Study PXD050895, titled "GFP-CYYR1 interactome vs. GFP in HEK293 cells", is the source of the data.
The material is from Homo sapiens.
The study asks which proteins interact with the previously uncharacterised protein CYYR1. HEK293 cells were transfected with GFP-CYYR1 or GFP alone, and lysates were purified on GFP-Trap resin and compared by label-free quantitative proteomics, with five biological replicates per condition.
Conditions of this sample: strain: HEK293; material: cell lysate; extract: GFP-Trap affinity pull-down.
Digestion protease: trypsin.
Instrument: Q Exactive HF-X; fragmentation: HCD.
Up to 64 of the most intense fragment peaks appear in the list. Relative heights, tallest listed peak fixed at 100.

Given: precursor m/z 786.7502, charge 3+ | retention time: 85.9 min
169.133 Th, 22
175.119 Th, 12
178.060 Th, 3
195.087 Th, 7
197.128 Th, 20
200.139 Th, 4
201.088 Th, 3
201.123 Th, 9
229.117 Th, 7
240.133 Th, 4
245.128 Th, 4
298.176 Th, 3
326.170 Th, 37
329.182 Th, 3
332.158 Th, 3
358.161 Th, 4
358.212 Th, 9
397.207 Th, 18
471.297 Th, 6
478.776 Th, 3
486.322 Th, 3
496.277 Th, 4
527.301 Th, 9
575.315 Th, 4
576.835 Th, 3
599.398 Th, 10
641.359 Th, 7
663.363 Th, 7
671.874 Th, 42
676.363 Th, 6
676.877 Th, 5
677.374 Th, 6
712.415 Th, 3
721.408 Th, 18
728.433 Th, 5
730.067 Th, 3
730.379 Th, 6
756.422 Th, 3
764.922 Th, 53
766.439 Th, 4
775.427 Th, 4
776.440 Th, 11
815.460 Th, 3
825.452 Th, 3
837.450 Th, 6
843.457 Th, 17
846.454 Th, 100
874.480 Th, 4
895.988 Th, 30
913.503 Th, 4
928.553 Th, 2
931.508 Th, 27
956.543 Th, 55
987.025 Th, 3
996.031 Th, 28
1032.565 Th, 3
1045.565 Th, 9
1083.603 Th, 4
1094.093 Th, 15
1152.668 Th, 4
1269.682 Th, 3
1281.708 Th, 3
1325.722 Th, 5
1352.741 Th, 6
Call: AKEFTGIDNLWGIHPFFIPR [probable, 90%]
Chemical formula: C114H164N28O27; Theoretical neutral mass: 2357.2321 Da; Precursor mass error: -1.4 ppm; Share of listed intensity explained: 7%; Cleavages seen: 7 of 19; Source protein: Midasin (MDN1, Q9NU22); Location: 1694-1713; Organism: Homo sapiens; Measured neutral mass: 2357.229 Da; Stretches of unproven order: A1-K2, F4-L10, G12-I13, P15-P19
Matched peaks: 175.119 is y1, 200.139 is b2, 329.182 is b3, 730.379 is b7-NH3, 776.440 is y6, 913.503 is y7, 1083.603 is y9, 1269.682 is y10
Likely interfering peptide: DLEKPFLLPVEAVYSVPGRGTVVTGTLER (4+, m/z 786.43): 229.117 is b2, 358.161 is b3, 575.315 is y5, 676.363 is y6, 775.427 is y7, 843.457 is b7, 956.543 is b8, 1032.565 is y10, 1152.668 is b10, 1281.708 is b11, 1352.741 is b12